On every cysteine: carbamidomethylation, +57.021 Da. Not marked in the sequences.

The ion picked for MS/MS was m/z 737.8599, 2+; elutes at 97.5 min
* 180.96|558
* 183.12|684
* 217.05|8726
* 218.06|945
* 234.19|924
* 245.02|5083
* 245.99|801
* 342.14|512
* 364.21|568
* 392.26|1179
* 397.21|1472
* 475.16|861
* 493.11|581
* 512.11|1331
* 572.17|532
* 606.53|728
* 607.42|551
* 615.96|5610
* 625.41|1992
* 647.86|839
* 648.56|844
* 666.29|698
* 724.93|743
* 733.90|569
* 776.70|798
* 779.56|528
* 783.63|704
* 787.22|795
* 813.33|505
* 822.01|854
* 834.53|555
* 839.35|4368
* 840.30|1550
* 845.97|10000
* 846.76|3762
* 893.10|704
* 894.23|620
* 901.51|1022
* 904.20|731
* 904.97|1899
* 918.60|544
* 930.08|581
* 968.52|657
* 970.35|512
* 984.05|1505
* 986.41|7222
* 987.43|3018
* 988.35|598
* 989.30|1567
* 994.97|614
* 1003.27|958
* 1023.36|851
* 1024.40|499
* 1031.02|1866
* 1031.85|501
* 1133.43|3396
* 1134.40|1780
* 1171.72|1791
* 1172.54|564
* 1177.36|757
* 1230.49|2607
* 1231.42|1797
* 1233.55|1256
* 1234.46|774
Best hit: DEPFFTIIDYSK
Chance of being right: 99%
Mods: none
Calculated monoisotopic mass: 1473.7028 Da
Precursor mass error: +1.7 ppm
Bonds covered: 8 of 11
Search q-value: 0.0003
Protein's organism: Filifactor alocis
Precursor neutral mass: 1473.705 Da
Annotated peaks:
234.19 → y2
397.21 → y3
512.11 → y4
625.41 → y5
839.35 → y7
986.41 → y8
1133.43 → y9
1230.49 → y10
615.96 → y10 2+
245.02 → b2
342.14 → b3
968.52 → y8-H2O
217.05 → a2
840.30 → y7 isotope
987.43 → y8 isotope
1134.40 → y9 isotope
1231.42 → y10 isotope

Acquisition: Biological source: Filifactor alocis. Recorded for this sample: material: cells; medium: fastidious anaerobe agar; time: 3 days; extract: tryptic digest (PreOmics iST). The protease used was trypsin. These are HCD spectra acquired on Orbitrap Fusion. Low-resolution MS/MS; allow 0.5 m/z on fragment masses.